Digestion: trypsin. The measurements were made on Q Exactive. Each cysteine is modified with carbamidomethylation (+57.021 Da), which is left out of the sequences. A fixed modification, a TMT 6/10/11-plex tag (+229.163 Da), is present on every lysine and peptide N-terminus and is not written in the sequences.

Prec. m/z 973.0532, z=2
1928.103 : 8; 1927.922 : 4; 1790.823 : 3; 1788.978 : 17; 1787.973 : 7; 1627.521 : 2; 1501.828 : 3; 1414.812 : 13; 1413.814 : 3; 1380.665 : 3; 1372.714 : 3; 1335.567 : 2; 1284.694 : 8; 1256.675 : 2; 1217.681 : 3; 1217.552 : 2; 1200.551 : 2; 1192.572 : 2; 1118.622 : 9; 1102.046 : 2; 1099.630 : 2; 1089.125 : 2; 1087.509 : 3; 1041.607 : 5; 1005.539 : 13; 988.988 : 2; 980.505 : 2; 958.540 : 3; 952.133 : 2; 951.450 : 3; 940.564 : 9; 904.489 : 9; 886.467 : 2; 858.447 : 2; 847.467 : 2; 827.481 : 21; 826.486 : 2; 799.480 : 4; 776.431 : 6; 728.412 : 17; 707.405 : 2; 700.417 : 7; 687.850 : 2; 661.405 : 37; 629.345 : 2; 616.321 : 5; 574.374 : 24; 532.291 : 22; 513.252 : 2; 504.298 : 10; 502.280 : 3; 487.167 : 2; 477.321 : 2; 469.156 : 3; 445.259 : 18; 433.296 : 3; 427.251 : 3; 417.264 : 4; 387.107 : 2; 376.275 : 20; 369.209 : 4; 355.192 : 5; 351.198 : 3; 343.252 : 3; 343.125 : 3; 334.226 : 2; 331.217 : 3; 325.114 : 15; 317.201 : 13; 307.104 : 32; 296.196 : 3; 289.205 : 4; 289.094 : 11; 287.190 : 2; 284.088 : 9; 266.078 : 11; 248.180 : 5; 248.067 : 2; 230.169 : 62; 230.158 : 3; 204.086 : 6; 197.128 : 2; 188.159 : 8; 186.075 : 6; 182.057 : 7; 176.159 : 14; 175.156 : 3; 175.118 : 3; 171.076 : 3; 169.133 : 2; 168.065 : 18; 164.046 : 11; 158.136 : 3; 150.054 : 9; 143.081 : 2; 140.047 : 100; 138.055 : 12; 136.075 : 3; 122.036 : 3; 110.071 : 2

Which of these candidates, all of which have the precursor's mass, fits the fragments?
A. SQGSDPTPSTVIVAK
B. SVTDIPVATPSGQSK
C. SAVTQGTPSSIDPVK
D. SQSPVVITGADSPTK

(D)

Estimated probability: 99%
Interpreted peaks: intact tag = 230.17, a1 = 289.21, internal PVV = 296.20, b1 = 317.20, y1 = 376.28, a2 = 417.26, b2-H2O = 427.25, b2 = 445.26, y2 = 477.32, a3 = 504.30, b3 = 532.29, y3 = 574.37, b4 = 629.35, y4 = 661.41, a5 = 700.42, y12²⁺ = 707.41, b5 = 728.41, y5 = 776.43, a6 = 799.48, b6 = 827.48, y6 = 847.47, y7 = 904.49, b7 = 940.56, y8 = 1005.54, b8 = 1041.61, y9 = 1118.62, y10 = 1217.68, b11 = 1284.69, y12 = 1413.81